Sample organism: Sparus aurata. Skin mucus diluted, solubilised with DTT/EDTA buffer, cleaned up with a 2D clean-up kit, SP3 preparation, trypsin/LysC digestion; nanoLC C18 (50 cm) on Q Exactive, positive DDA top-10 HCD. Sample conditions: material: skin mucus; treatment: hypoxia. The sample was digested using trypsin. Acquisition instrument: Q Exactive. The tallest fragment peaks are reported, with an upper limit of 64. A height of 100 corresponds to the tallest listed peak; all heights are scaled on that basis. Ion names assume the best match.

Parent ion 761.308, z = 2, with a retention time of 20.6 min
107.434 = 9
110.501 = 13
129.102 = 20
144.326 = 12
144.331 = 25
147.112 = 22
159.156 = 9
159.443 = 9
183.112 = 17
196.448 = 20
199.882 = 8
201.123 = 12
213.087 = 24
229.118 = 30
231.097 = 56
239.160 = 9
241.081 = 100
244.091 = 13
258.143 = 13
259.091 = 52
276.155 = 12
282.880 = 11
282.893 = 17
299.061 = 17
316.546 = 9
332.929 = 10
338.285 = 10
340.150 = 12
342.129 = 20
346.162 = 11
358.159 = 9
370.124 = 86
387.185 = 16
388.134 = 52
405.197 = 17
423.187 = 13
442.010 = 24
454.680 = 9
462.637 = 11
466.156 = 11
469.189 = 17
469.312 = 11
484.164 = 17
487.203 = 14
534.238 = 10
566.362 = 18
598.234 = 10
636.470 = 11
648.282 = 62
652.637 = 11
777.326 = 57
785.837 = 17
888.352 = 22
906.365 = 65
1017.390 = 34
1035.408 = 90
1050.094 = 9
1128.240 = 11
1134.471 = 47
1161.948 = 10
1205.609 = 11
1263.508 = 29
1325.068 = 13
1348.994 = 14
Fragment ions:
m/z 147.112: y1
m/z 276.155: y2
m/z 405.197: y3
m/z 534.238: y4
m/z 648.282: y6
m/z 777.326: y7
m/z 906.365: y8
m/z 1035.408: y9
m/z 1134.471: y10
m/z 1263.508: y11
m/z 259.091: b2
m/z 388.134: b3
m/z 487.203: b4
m/z 129.102: y1-H2O
m/z 258.143: y2-H2O
m/z 387.185: y3-H2O
m/z 888.352: y8-H2O
m/z 1017.390: y9-H2O
m/z 241.081: b2-H2O
m/z 370.124: b3-H2O
m/z 469.189: b4-H2O
m/z 598.234: b5-H2O
m/z 231.097: a2
m/z 201.123: internal-EV-CO
m/z 229.118: internal-EV
m/z 244.091: internal-EGG
m/z 340.150: internal-EEV-H2O
m/z 358.159: internal-EEV
Candidate sequences:
* EEEVEEEGGEEEK, 0.99
Modified residues: none
Formula: C60H92N14O32
From protein: Matrin 3-like 1.1 (matr3l1.2, A0A671UB95)